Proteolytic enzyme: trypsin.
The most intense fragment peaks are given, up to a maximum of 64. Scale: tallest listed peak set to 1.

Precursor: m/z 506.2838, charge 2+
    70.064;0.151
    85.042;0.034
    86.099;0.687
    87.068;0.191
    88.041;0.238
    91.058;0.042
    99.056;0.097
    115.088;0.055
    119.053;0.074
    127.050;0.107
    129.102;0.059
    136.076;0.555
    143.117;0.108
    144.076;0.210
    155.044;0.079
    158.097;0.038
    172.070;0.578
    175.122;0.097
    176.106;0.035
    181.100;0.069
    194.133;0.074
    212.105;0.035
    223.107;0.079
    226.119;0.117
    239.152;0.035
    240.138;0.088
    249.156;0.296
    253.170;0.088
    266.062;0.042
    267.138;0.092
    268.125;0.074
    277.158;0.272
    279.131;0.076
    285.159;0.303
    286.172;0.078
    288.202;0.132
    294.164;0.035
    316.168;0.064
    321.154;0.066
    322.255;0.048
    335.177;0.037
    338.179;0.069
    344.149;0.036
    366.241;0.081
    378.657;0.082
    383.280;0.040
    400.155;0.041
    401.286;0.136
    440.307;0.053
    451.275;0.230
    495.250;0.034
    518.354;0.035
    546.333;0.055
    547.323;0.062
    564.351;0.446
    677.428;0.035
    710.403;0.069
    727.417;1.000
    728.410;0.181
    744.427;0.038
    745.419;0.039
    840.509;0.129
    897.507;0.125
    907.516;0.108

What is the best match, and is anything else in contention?
  NGLYLLRY - high, 99%

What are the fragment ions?
y2 +RY (338.179); y3 +L (451.275); y4 +L (564.351); y5 +Y (727.417); y6 +L (840.509); y7 +G (897.507); b2 +NG (172.070); b3 +L (285.159); y2-NH3 (321.154); y4-H2O (546.333); y4-NH3 (547.323); y5-NH3 (710.403); b2-NH3 (155.044); b3-H2O (267.138); b3-NH3 (268.125); a2 (144.076); int(LY-CO) (249.156); int(LY) (277.158); int(LLR) (383.280); immonium L/I (86.099); immonium Y (136.076); y5 isotope (728.410)

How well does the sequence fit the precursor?
m/z (calc) = 506.2847; error = -1.8 ppm.

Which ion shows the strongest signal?
The signal at m/z 727.417 corresponds to y5, namely the last 5 residues (YLLRY), charge 1+.

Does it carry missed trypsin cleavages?
Cleavage was missed after R7, for a total of 1.